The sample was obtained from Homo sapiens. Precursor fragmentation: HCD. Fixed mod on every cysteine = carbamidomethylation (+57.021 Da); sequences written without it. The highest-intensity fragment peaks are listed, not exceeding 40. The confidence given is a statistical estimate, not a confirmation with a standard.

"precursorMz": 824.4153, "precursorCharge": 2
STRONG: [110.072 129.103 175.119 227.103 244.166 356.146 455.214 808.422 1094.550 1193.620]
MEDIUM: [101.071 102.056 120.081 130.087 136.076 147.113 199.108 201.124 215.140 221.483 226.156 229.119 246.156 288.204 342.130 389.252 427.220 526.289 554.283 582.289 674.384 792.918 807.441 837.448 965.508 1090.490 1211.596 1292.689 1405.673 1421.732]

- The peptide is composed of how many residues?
  14 residues.

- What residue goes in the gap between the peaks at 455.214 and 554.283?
  The residue mass of valine (V) is 99.068, which matches the gap of 99.069.

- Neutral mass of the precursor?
  Using (m/z − 1.00728) × 2, the mass is 1646.816 Da.

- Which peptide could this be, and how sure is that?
  1. PEEVVEQYGIDTIR 0.99

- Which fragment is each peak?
  175.119 y1 | 288.204 y2 | 389.252 y3 | 674.384 y6 | 837.448 y7 | 965.508 y8 | 1094.550 y9 | 1193.620 y10 | 1292.689 y11 | 1421.732 y12 | 227.103 b2 | 356.146 b3 | 455.214 b4 | 554.283 b5 | 199.108 a2 | 427.220 a4 | 526.289 a5 | 201.124 int EV-CO | 215.140 int TI | 229.119 int EV | 101.071 imm. Q | 102.056 imm. E | 136.076 imm. Y